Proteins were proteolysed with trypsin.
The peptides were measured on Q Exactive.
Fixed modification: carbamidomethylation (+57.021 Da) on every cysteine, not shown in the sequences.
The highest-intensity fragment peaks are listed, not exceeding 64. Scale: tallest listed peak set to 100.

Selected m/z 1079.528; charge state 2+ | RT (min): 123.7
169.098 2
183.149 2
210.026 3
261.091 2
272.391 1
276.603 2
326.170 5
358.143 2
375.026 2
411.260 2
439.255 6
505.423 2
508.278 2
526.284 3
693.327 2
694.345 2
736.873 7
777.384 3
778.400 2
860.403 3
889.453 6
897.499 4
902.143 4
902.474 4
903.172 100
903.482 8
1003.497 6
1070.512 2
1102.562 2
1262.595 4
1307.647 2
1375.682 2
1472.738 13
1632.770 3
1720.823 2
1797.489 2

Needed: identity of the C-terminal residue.
Lysine (K).

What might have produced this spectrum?
1. (pyro)-QLTLSCPLCVNPVCRETK	confident

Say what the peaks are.
693.33 y5 | 889.45 y7 | 1003.50 y8 | 1102.56 y9 | 1262.60 y10 | 1375.68 y11 | 1472.74 y12 | 736.87 y12^2 | 1632.77 y13 | 860.40 y14^2 | 326.17 b3 | 439.26 b4 | 526.28 b5 | 508.28 b5-H2O | 411.26 a4 | 1070.51 prec-H2O^2

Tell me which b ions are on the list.
b3, b4 and b5.

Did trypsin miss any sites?
1, after R15.

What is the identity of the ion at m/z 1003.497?
The signal at m/z 1003.497 is annotated y8: the last 8 residues (NPVCRETK), charge 1+.

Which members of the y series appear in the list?
y5, y7, y8, y9, y10, y11, y12, y13 and y14.